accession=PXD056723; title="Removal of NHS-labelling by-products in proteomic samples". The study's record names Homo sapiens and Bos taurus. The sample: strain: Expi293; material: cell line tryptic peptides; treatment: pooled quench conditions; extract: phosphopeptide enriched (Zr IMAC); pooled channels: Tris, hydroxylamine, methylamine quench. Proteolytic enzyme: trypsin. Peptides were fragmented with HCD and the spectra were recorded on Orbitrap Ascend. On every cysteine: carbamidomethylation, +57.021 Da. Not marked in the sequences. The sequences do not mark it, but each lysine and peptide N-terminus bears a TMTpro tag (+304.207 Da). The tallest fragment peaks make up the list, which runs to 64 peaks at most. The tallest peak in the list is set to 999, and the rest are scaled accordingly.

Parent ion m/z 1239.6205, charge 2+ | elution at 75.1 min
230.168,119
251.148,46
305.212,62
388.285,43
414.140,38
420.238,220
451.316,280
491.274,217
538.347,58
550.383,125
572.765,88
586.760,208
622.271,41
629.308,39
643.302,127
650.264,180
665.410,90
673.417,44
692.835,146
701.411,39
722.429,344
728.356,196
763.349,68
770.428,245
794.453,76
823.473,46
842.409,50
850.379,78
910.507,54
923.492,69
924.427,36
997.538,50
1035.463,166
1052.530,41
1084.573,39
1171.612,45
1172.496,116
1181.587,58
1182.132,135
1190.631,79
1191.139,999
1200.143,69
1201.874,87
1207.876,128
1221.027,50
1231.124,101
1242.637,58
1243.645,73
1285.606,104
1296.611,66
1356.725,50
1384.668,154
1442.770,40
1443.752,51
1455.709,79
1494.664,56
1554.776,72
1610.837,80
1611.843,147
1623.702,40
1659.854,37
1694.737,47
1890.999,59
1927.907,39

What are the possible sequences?
DAPIS[Phospho]PASIASSSSTPSSK (confidence 99%)

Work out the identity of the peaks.
tag ion = 305.212; b_1 = 420.238; y_1 = 451.316; b_2 = 491.274; y_2 = 538.347; a_4 = 673.417; b_4 = 701.411; y_4 = 722.429; b_5-H3PO4 = 770.428; y_5 = 823.473; y_6 = 910.507; y_7 = 997.538; y_8 = 1084.573; y_9 = 1171.612; parent-H3PO4(2+) = 1190.631; y_10 = 1242.637; y_10+i = 1243.645; y_14 = 1610.837; y_14+i = 1611.843

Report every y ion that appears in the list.
y1, y2, y4, y5, y6, y7, y8, y9, y10 and y14.